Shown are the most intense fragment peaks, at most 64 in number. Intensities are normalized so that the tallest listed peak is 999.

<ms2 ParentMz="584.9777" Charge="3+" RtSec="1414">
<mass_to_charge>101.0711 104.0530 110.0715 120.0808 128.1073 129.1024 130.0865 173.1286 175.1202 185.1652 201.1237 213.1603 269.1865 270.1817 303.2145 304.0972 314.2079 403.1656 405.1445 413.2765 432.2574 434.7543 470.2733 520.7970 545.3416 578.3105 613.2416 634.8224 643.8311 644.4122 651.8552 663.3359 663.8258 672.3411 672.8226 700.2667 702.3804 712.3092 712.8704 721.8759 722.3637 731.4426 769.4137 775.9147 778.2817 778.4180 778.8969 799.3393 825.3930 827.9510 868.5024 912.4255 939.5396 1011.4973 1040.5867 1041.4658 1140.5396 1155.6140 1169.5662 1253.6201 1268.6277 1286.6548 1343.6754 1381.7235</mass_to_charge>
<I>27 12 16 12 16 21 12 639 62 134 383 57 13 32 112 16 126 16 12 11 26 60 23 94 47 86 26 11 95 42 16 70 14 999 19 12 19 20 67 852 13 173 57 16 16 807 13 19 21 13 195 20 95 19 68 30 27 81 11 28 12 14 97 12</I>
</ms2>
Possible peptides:
#1 TTFTGITDNDRALTVK: probable, 90%
Elemental formula: C75H125N21O27
Monoisotopic mass: 1751.9054 Da
Backbone bonds with an ion: 4 of 15
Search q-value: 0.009
Protein's organism: Methanococcus maripaludis
Observed mass: 1751.911 Da
What each peak is:
y12++	651.8552
y13++	702.3804
y14++	775.9147
b7+	722.3637
y1-H2O+	129.1024
y1-NH3+	130.0865
immonium F	120.0808

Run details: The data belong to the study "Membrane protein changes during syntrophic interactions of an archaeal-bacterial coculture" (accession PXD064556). The study's record names Nitratidesulfovibrio vulgaris str. Hildenborough and Methanococcus maripaludis S2. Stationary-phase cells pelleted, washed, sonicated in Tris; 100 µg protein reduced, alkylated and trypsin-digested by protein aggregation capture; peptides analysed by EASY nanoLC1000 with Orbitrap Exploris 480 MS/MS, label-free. Experimental condition: treatment: monoculture; material: whole cells; medium: CCMA medium, anaerobic, 37 °C; time: stationary phase. Digestion protease: trypsin. How were the spectra acquired? On Orbitrap Exploris 480, using HCD.